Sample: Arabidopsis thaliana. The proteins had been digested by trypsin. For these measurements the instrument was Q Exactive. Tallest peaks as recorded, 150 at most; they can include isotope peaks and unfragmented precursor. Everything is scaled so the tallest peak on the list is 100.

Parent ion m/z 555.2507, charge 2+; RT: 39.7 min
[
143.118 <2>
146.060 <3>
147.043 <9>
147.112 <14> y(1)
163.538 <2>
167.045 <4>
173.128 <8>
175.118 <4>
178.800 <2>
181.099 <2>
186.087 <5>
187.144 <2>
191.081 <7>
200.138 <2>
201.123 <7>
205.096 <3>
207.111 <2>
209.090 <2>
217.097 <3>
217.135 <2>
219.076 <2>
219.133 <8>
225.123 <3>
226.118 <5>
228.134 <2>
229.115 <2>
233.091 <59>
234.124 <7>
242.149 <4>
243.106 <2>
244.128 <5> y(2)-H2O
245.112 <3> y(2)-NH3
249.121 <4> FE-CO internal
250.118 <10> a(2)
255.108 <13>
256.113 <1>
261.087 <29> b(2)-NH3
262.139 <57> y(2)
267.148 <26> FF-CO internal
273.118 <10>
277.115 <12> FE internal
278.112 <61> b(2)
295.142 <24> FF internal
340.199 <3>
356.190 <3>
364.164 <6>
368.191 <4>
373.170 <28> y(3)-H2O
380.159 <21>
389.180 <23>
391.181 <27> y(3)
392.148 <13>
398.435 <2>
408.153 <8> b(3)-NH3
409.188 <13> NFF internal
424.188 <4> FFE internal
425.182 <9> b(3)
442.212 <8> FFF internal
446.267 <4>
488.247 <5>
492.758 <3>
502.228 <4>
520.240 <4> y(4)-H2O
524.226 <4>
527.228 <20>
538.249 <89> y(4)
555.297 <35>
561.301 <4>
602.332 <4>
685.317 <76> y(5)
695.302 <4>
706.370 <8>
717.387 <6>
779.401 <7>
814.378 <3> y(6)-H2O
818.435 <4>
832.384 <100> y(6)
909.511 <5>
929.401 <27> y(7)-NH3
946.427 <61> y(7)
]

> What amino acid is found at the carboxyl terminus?
Lysine (K).

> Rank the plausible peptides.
{"YNFFFEDK": "very strong, 99%"}

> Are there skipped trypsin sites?
There are none.